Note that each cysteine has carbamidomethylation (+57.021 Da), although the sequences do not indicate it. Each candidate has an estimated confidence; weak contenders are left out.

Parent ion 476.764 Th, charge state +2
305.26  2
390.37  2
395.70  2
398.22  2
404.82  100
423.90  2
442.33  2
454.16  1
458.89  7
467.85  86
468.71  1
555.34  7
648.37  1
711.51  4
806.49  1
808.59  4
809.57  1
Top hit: GSPGVLHGTK
Estimated probability: 99%
Bond coverage: 6 of 9; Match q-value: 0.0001; From protein: Tryptophan synthase beta chain (trpB, A6QGS4); Residues: 280-289; Organism: Staphylococcus aureus; Residues whose order the peaks leave open: G1-S2, G4-V5, G8-T9
Fragment ions: 305.26 y3 | 398.22 b5 | 404.82 y8^2+ | 442.33 y4 | 467.85 parent-18^2+ | 555.34 y5 | 648.37 b7 | 711.51 y7 | 806.49 b9 | 808.59 y8 | 809.57 y8 isotope

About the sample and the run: Sample species: Staphylococcus aureus subsp. aureus str. Newman. The sample: strain: Newman; material: cells; medium: chemically defined medium without methionine; treatment: methionine addition after methionine deprivation; dose: 10 mM methionine; time: 240 min after methionine addition; method: Orbitrap Elite, label-free. Cleaved with trypsin. The peptide ions were fragmented by CID. The fragment scans are low resolution (about ±0.5 m/z).